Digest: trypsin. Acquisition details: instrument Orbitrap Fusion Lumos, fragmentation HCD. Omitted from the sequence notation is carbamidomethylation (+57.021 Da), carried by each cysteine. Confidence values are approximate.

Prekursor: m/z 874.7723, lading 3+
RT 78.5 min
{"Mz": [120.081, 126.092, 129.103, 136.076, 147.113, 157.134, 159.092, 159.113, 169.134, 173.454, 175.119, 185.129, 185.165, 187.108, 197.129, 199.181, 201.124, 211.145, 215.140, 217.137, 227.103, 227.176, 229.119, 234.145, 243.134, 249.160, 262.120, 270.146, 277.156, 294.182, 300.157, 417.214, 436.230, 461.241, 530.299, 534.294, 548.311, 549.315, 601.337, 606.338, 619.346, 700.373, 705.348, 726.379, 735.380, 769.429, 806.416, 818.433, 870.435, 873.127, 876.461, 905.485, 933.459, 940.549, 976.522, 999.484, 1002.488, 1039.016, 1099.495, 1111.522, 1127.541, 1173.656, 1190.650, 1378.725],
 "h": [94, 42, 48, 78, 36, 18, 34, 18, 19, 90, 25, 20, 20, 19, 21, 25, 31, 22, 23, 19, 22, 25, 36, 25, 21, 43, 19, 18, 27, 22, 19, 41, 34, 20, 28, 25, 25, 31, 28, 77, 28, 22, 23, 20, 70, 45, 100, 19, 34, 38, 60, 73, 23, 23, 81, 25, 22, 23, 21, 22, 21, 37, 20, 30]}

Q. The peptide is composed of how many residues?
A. 25 residues.

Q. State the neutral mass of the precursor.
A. 2621.295 Da; that is (m/z − 1.00728) times 3.

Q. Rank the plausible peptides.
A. SVTFIAPDSNVDADTLAVAEGIFNR, firm

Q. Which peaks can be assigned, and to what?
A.
- 120.081: F immonium
- 159.113: a2
- 175.119: y1
- 187.108: b2
- 270.146: b3-H2O
- 300.157: int. VAE
- 417.214: b4-H2O
- 436.230: y3
- 530.299: b5-H2O
- 548.311: b5
- 549.315: y4
- 601.337: b6-H2O
- 606.338: y5
- 619.346: b6
- 735.380: y6
- 806.416: y7
- 905.485: y8
- 976.522: y9
- 1002.488: y19^2
- 1190.650: y11